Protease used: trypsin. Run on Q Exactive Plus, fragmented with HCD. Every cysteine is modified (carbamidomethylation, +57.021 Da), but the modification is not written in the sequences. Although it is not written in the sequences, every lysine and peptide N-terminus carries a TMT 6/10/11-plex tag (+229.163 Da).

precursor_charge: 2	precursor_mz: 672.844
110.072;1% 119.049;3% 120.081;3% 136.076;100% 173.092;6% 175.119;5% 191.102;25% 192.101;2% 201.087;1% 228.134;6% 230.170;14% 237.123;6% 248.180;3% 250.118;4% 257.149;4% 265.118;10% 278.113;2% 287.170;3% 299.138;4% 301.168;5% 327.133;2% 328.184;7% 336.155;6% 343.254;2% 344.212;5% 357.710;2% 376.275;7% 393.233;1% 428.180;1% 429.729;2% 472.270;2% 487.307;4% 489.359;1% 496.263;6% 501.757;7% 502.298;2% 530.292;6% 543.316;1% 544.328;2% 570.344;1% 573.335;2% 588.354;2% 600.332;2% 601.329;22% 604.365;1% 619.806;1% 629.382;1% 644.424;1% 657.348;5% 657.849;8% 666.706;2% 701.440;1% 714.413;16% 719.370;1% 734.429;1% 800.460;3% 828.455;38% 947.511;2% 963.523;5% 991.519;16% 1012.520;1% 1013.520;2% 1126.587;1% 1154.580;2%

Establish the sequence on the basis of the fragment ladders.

The precursor ion (m/z 672.844, charge 2+) has a neutral mass of 1343.673 Da.

Start at 1.007 (a proton) and follow the b series from the N-terminus:
b1 344.212: +343.205 = N with the terminal +229.16
b2 530.292: +186.080 = W
b3 601.329: +71.037 = A
b4 714.413: +113.084 = L/I
b5 828.455: +114.042 = N
b6 991.519: +163.064 = Y
b7 1154.580: +163.061 = Y
MH+ - H2O - last b ion: 172.09 = a gap that fits A + T (order open)

From these steps alone: NWALNYY(172.09 Da). Read L as L or I.

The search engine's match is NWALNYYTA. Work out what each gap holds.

- TA: calculated 172.085, observed 172.09
Its calculated mass is 1343.671 Da, and the precursor gives 1343.673.

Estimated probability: 99%
Ions assigned: 136.076 imm(Y), 828.455 b5, 191.102 y2, 601.329 b3, 714.413 b4, 991.519 b6, 230.170 cleaved tag, 265.118 internal YT, 336.155 y3-H2O, 530.292 b2, 228.134 internal LN, 173.092 y2-H2O, 237.123 internal YT-CO, 963.523 a6, 344.212 b1, 250.118 internal NY-CO, 299.138 internal YY-CO, 800.460 a5, 1154.580 b7, 502.298 a2, 573.335 a3, 327.133 internal YY, 278.113 internal NY, 1126.587 a7, 428.180 internal YYT